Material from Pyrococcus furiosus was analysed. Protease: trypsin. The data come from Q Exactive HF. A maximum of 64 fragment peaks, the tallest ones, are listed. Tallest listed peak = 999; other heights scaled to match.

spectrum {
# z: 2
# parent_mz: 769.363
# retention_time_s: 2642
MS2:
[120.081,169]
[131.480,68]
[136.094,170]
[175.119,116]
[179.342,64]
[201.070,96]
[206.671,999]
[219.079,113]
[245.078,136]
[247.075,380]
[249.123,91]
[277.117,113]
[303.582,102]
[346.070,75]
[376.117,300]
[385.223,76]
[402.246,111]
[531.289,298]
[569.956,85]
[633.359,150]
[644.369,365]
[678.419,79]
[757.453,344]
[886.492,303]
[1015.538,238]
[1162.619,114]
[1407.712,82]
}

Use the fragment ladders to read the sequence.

The neutral mass is 1536.711 Da for the 2+ precursor at m/z 769.363.

Beginning at water plus a proton (19.018), read the y ions from the C-terminus:
y1 175.119: +156.101 = R
y3 402.246: +227.127 = a gap, perhaps A + R, or L/I + N, or Q + V
y4 531.289: +129.043 = E
y5 644.369: +113.080 = L/I
y6 757.453: +113.084 = L/I
y7 886.492: +129.039 = E
y8 1015.538: +129.046 = E
y9 1162.619: +147.081 = F
Step from the final y ion to the whole peptide (MH+): 375.10 = unidentified residues

b series | from N-terminus | start H+ (1.007):
b2 247.075: +246.068 = a gap, perhaps D + M
b3 376.117: +129.042 = E

The steps fix <246.068>EFEELLE<227.127>R, where a mass stands for residues that they leave open. L = Leu or Ile.

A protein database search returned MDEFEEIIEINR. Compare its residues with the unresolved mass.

MD weighs 246.067, for the gap of 246.068.
IN weighs 227.127, for the gap of 227.127.
Total: 1536.713 Da calculated, 1536.711 Da from the precursor.

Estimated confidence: 0.99
Assignments: b2 at 247.08 | y5 at 644.37 | y6 at 757.45 | y7 at 886.49 | b3 at 376.12 | y4 at 531.29 | y8 at 1015.54 | immonium F at 120.08 | internal DE at 245.08 | y1 at 175.12 | y9 at 1162.62 | internal EF at 277.12 | a2 at 219.08 | y3 at 402.25 | internal EF-CO at 249.12 | y3-NH3 at 385.22